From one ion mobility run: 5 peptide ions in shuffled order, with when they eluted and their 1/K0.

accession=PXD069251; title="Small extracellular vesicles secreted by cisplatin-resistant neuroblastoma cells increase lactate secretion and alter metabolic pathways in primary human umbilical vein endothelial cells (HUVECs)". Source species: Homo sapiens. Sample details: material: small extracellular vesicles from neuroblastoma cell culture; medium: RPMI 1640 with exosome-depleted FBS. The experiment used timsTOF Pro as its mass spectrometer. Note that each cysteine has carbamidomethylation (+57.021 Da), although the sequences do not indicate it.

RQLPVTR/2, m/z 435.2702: 9.5 min, 1/K0 0.777
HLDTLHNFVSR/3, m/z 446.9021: 18.9 min, 1/K0 0.770
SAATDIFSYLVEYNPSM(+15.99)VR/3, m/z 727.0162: 55.7 min, 1/K0 0.930
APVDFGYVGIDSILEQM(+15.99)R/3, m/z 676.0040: 50.6 min, 1/K0 0.937
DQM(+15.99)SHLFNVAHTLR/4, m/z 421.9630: 24.4 min, 1/K0 0.764